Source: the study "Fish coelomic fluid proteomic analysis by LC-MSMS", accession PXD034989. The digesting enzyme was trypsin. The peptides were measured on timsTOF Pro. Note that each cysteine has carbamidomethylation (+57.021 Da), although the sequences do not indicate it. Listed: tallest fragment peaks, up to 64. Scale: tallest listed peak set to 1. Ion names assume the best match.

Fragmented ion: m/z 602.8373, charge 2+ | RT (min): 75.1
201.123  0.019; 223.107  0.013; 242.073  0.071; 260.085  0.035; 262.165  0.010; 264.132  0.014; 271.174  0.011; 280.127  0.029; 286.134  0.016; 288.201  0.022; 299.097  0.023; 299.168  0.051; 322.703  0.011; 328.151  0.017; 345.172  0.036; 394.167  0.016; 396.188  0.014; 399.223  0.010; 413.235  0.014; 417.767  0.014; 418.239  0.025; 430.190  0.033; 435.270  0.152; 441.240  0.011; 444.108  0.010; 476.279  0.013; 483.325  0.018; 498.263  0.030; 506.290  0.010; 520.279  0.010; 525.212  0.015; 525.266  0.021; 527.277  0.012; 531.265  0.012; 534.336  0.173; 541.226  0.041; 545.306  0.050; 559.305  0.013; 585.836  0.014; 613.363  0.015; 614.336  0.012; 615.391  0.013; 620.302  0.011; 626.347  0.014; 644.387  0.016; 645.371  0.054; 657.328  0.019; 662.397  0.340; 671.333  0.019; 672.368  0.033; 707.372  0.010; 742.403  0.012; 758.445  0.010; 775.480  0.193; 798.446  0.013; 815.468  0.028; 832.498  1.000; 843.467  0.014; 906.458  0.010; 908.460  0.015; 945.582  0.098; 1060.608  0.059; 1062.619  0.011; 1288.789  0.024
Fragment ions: 288.20 is y2 +LR | 435.27 is y3 +F | 534.34 is y4 +V | 662.40 is y5 +Q | 775.48 is y6 +L | 832.50 is y7 +G | 945.58 is y8 +L | 1060.61 is y9 +D | 260.09 is b3 +GSD | 430.19 is b5 +LG | 671.33 is b7 +LQ | 271.17 is y2-NH3 | 418.24 is y3-NH3 | 645.37 is y5-NH3 | 758.45 is y6-NH3 | 815.47 is y7-NH3 | 242.07 is b3-H2O | 525.27 is b6-H2O | 299.17 is int(GLQ) | 399.22 is int(DLGL)
Interpretation: GSDLGLQVFLR (99%)
Elemental formula: C54H89N15O16
Theoretical neutral mass: 1203.6612 Da
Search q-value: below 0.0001
Residues whose order the peaks leave open: G1-S2, L10-R11